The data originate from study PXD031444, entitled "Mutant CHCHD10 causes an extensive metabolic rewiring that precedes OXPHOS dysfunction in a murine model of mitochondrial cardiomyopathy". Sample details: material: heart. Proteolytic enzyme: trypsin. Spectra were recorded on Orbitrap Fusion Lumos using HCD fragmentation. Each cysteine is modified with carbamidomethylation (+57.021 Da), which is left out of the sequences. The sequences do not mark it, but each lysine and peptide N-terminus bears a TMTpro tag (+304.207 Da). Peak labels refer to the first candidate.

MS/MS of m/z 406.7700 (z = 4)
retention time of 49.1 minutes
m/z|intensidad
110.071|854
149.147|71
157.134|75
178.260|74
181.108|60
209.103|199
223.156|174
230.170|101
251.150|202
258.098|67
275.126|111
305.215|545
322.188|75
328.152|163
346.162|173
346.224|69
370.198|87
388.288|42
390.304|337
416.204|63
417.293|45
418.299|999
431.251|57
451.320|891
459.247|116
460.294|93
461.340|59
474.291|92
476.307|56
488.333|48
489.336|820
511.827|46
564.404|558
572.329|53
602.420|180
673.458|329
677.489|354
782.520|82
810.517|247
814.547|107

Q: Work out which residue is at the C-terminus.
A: K = lysine.

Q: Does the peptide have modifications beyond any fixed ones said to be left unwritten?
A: No modification to report.

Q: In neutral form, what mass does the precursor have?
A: Take the m/z, subtract 1.00728, multiply what remains by 4, and you get 1623.051 Da.

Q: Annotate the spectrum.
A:
mz,ion
418.299,b1
451.320,y1
110.071,Imm-H
489.336,b2
564.404,y2
305.215,cleaved tag
677.489,y3
390.304,a1
673.458,b4
810.517,b5
251.150,HL internal
209.103,AH internal
602.420,b3
223.156,HL-CO internal
346.162,AHH internal
459.247,IAHH internal
275.126,HH internal
814.547,y4
474.291,b6^2
782.520,a5
322.188,IAH internal
181.108,AH-CO internal
461.340,a2
476.307,y5^2
511.827,y6^2

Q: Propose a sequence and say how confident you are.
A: {"LAIAHHLIK": 0.99}

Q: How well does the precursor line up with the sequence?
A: Calculated m/z 406.7693 implies an error of +1.7 ppm.

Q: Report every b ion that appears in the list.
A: b1, b2, b3, b4, b5 and b6.

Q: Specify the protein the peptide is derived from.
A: NAD(P)H pyrophosphatase NUDT13, mitochondrial (Nudt13, Q8JZU0), residues 331 to 339.

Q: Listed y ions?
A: y1, y2, y3, y4, y5 and y6.